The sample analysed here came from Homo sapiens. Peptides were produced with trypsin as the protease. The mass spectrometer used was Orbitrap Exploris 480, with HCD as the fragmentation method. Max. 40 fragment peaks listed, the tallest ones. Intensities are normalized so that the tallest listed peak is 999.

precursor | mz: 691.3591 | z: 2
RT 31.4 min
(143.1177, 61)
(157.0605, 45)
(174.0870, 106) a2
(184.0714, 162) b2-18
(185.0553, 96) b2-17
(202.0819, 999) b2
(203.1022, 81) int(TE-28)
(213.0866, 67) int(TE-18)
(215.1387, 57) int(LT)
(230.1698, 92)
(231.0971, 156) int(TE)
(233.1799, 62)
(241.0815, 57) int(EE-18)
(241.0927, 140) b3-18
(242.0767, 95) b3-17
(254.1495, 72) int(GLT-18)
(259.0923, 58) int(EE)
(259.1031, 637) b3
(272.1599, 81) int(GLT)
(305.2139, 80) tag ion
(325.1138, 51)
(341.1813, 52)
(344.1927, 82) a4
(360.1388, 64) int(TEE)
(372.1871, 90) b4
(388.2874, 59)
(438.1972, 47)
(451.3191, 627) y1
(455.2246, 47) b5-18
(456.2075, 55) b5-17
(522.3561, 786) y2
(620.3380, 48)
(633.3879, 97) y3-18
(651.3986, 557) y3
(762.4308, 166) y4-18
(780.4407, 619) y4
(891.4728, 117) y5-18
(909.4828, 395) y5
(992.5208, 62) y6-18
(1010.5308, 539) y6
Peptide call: NSGLTEEEAK[+304.2071], 0.99
Mods: a TMTpro tag on K10
Molecular formula: C51[13C]7H97N13[15N]2O23
Precursor mass error: -1.5 ppm
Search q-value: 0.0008
Source protein: Complement component C6 (C6, P13671)
Protein positions: 388-397
Protein's organism: Homo sapiens